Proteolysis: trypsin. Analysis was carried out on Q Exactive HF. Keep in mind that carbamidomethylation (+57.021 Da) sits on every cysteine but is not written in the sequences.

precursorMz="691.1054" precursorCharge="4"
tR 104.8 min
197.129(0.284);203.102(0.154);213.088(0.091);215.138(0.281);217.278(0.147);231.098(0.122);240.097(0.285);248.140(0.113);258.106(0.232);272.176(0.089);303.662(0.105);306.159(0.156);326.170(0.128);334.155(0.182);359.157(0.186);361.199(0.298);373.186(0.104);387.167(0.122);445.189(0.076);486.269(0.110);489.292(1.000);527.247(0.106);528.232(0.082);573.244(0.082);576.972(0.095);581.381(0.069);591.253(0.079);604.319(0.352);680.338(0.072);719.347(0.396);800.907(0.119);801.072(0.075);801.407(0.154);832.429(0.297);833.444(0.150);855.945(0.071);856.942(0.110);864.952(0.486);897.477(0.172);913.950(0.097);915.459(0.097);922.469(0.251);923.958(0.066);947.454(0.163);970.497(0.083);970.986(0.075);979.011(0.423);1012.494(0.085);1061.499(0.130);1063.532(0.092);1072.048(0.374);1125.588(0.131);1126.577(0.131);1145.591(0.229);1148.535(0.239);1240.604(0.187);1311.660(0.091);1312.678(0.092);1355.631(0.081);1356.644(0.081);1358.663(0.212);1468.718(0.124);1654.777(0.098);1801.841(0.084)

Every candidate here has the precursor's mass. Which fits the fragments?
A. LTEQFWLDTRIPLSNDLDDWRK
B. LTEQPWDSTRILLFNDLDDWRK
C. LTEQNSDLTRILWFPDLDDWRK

It's A: LTEQFWLDTRIPLSNDLDDWRK. Matches (b and y ions) = 15 for A, 8 for B and 7 for C.

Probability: 0.99
Interpreted peaks:
y3 489.292
y14 2+ 864.952
y16 2+ 979.011
y5 719.347
y17 2+ 1072.048
y4 604.319
y6 832.429
internal-EQ-H2O 240.097
b2-H2O 197.129
b2 215.138
y15 2+ 922.469
y9 1148.535
internal-EQ 258.106
y18 2+ 1145.591
y11 1358.663
internal-TEQ 359.157
internal-FW 334.155
y7 947.454
internal-FW-CO 306.159
internal-TE-CO 203.102
y8 1061.499
b3-H2O 326.170
internal-TE 231.098
internal-LDTR 486.269
internal-PLSND 527.247
y15-NH3 2+ 913.950
y14 3+ 576.972
y17-NH3 2+ 1063.532
internal-TE-H2O 213.088
y16-NH3 2+ 970.497
internal-DDWR 573.244
internal-EQFW 591.253
y14-H2O 2+ 855.945